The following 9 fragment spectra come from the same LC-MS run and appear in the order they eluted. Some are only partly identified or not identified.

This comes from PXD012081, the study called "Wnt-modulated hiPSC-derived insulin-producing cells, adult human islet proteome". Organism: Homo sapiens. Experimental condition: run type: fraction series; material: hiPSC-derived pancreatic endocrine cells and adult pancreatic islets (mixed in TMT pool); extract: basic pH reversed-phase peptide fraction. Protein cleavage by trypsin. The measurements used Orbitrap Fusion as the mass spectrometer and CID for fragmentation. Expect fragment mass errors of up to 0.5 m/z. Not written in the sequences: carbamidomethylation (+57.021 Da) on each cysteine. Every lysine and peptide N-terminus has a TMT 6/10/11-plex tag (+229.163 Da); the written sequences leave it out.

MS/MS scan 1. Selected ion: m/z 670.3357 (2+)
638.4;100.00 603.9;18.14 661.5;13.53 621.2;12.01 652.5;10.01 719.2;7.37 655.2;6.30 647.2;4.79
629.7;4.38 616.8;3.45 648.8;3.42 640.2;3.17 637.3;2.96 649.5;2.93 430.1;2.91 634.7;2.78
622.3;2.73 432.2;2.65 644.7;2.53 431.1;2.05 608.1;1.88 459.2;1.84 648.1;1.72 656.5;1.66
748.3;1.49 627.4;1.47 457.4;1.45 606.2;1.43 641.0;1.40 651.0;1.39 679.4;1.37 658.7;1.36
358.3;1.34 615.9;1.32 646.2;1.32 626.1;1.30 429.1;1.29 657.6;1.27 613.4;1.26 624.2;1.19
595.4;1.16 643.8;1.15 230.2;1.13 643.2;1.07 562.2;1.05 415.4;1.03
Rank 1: none found
Observed mass: 1338.657 Da

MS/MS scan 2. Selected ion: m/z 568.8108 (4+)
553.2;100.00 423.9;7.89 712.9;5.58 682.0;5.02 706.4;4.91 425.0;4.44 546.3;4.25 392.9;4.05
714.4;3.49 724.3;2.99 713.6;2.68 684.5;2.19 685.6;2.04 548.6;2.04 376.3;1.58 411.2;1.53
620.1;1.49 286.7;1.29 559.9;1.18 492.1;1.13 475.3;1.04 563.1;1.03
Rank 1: M(ox)RAEDGENYDIKK - 0.90
Modifications: oxidation on M1 | Precursor mass error: +0.1 ppm | Backbone bonds with an ion: 3 of 12 | From protein: Tubulin-specific chaperone A (TBCA, O75347) | Species: Homo sapiens | Observed mass: 2271.214 Da
Peak labels:
423.9: y3²⁺
684.5: y7²⁺
712.9: y8²⁺

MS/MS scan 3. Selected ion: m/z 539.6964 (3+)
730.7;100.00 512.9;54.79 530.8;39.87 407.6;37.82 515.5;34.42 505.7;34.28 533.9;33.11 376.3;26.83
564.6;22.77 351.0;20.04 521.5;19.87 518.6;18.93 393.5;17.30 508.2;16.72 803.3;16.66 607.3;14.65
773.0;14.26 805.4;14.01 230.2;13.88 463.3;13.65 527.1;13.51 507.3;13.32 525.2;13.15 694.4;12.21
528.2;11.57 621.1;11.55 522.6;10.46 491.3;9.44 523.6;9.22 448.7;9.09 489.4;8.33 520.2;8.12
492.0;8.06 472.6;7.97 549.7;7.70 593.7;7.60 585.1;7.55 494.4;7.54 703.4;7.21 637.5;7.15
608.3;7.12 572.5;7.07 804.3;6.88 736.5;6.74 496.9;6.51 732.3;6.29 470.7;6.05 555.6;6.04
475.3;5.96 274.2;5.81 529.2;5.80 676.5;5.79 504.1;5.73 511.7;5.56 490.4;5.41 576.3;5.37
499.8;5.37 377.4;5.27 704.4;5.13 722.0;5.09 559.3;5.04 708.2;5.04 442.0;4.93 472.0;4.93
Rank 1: KLNARISK - 0.80; else other - 0.20
Observed mass: 1616.067 Da
Peak labels:
351.0: b2²⁺
376.3: y1
377.4: y1 M+1
463.3: y2
515.5: y7²⁺
521.5: b5²⁺
533.9: p-H2O³⁺
576.3: y3

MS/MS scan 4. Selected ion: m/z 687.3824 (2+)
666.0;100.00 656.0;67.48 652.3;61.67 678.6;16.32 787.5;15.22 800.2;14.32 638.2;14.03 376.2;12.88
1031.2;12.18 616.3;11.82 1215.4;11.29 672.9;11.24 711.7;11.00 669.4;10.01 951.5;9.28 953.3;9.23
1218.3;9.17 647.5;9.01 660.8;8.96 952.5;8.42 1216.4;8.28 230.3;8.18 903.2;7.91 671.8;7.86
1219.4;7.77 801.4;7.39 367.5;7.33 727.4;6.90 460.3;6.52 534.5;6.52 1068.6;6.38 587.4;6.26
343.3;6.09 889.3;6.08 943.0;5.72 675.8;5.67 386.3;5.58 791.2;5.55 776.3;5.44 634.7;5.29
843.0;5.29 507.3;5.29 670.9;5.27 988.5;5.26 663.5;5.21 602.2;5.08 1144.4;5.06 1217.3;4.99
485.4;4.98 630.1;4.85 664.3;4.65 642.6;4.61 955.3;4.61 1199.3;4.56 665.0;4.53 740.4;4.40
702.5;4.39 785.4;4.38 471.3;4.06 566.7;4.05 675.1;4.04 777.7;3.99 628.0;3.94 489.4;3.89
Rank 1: LQGQMPALMR - 0.70; else other - 0.30
Observed mass: 1372.750 Da
Peak labels:
471.3: b2
638.2: b4-H2O
656.0: b4
903.2: y8
955.3: b7
1031.2: y9
1199.3: b9

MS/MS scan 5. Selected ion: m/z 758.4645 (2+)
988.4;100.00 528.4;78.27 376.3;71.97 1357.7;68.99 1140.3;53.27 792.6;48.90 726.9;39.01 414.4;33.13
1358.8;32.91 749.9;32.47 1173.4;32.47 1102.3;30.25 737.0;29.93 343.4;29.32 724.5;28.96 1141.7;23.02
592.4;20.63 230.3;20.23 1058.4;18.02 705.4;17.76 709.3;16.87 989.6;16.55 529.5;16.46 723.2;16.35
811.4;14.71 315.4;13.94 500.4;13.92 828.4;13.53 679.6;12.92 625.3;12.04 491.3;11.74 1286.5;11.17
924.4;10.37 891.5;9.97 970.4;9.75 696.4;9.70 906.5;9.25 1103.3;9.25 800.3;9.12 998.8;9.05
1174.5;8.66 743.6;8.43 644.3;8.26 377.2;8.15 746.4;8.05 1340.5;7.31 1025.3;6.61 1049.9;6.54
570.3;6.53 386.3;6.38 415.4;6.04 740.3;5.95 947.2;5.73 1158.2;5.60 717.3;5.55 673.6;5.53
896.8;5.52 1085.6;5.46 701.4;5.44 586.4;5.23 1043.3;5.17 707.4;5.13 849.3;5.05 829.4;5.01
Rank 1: LANPVSLTDK - 0.99
Modifications: only the fixed ones | Precursor mass error: +4.7 ppm | Backbone bonds with an ion: 9 of 9 | Observed mass: 1514.914 Da
Peak labels:
315.4: a1
343.4: b1
376.3: y1
377.2: y1 M+1
386.3: a2
414.4: b2
415.4: b2 M+1
491.3: y2
500.4: a3
528.4: b3
529.5: b3 M+1
592.4: y3
625.3: b4
705.4: y4
707.4: b5-NH3
724.5: b5
749.9: p-H2O²⁺
792.6: y5
811.4: b6
891.5: y6
906.5: b7-H2O
924.4: b7
988.4: y7
1085.6: y8-NH3
1102.3: y8
1103.3: y8 M+1
1173.4: y9
1174.5: y9 M+1

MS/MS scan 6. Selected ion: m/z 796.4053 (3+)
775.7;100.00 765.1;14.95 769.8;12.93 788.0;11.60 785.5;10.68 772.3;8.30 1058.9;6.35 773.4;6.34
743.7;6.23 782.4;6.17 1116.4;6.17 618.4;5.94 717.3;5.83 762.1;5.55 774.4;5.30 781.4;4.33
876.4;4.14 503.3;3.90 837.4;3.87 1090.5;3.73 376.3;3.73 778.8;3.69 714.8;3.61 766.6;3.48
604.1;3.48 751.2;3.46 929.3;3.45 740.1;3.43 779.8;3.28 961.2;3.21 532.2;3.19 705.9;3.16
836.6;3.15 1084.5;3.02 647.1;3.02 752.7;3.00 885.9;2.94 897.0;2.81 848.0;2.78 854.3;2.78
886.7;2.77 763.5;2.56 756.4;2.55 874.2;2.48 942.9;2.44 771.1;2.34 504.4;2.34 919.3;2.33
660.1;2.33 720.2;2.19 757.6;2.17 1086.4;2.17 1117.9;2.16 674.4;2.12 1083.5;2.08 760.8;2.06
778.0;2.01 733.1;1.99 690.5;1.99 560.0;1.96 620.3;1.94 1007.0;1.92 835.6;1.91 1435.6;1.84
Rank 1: none found
Observed mass: 2386.194 Da

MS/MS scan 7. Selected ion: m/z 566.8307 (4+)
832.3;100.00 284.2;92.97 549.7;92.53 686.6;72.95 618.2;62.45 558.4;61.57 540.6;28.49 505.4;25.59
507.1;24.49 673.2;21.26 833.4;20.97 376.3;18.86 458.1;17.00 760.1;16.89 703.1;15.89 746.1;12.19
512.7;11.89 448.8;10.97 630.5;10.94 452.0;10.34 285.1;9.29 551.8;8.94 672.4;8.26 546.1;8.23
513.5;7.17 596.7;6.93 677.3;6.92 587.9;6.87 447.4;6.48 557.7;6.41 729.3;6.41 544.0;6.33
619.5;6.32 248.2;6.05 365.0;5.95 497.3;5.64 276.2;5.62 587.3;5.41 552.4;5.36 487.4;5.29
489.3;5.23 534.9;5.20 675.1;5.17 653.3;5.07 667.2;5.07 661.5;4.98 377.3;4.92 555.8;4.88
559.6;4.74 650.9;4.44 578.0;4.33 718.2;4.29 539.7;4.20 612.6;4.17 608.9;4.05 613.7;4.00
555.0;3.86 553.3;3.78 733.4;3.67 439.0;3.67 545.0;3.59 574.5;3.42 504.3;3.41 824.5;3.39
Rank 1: no peptide assigned
Observed mass: 2263.294 Da

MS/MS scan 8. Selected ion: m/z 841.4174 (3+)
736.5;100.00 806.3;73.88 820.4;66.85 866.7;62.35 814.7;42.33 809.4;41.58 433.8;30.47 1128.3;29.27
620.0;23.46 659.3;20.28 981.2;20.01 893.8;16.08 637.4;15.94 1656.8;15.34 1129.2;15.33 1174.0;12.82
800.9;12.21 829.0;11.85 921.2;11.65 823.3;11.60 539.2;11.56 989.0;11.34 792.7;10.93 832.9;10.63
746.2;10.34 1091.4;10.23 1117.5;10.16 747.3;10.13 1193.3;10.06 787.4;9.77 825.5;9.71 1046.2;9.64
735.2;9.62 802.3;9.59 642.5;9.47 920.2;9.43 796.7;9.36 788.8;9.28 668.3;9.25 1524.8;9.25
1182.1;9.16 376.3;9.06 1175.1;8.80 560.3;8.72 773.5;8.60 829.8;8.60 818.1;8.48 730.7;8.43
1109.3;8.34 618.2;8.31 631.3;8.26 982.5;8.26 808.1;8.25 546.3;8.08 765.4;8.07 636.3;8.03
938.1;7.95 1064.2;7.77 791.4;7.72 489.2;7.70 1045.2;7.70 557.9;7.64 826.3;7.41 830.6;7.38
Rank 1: YIMVPSGNM(ox)GVFDPTEIHNR - 0.99
Modifications: oxidation on M9 | Precursor mass error: +0.3 ppm | Backbone bonds with an ion: 10 of 19 | From protein: Protein cornichon homolog 4 (CNIH4, Q9P003) | Species: Homo sapiens | Observed mass: 2521.230 Da
Peak labels:
433.8: y7²⁺
539.2: y4
620.0: b9²⁺
637.4: b3
668.3: y5
736.5: b4
773.5: y13²⁺
802.3: y14²⁺
820.4: b13-H2O²⁺
829.0: b13²⁺
866.7: y7
893.8: y16²⁺
1091.4: b8
1117.5: b18²⁺
1656.8: b13

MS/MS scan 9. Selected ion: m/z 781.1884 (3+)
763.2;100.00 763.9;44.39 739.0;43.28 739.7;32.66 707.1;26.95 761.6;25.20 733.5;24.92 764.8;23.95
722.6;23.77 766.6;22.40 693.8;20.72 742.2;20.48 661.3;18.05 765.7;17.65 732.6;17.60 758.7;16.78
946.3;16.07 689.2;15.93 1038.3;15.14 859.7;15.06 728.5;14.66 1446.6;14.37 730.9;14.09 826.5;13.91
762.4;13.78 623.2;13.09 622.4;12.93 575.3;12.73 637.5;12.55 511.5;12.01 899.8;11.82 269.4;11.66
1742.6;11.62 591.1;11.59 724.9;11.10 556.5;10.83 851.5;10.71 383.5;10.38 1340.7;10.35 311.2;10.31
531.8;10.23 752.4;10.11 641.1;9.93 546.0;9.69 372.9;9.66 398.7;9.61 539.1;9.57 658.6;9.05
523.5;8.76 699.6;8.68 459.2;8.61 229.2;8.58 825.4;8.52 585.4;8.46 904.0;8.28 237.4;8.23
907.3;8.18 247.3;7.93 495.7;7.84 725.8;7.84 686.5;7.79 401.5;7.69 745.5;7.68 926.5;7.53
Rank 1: unassigned
Observed mass: 2340.543 Da